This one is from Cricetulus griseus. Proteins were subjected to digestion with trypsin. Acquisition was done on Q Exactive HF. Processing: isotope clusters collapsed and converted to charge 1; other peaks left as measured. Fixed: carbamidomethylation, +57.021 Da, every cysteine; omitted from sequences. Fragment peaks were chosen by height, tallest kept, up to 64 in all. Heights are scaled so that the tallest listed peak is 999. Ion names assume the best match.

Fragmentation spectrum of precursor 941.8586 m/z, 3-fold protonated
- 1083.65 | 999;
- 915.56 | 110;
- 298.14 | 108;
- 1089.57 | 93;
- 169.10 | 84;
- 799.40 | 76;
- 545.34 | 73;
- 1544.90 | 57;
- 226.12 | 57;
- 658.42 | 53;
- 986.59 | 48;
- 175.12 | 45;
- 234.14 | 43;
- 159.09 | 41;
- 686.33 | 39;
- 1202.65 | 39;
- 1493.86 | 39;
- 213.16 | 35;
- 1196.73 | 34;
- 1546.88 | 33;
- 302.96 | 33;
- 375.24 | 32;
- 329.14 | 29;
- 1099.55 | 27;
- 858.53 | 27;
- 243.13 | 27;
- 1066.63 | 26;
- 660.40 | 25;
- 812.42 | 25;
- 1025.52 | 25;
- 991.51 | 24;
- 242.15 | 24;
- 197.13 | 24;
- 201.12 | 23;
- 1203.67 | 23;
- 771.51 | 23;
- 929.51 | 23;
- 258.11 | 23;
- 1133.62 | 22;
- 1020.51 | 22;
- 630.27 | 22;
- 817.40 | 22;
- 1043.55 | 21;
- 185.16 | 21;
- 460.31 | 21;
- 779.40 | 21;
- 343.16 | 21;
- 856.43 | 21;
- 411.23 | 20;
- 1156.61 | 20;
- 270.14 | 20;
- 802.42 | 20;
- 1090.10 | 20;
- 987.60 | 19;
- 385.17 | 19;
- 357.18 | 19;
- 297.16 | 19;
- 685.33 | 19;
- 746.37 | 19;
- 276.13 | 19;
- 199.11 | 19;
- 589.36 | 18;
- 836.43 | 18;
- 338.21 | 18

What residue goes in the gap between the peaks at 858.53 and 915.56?
The separation is 57.03, consistent with glycine (G) at residue mass 57.02.

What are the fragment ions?
175.12: y1 +R; 375.24: y3 +TV; 545.34: y5 +GL; 658.42: y6 +L; 771.51: y7 +I; 858.53: y8 +S; 915.56: y9 +G; 986.59: y10 +A; 1083.65: y11 +P; 1196.73: y12 +I; 1493.86: y15 +PAE; 258.11: b2 +QE; 329.14: b3 +A; 929.51: b8; 1043.55: b10 +GG; 1066.63: y11-NH3; 685.33: b6-H2O; 686.33: b6-NH3; 799.40: b7-NH3; 1025.52: b10-H2O; 169.10: PA internal; 201.12: IS internal; 226.12: PAG internal; 242.15: QL internal; 243.13: EI internal; 276.13: FQ internal; 298.14: PAE internal; 343.16: SSPA internal; 385.17: SPAE internal

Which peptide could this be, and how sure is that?
QEAVFQLLGGISSPAEIPAGSILGLTVR
Conf.: 0.99

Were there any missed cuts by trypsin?
No missed sites.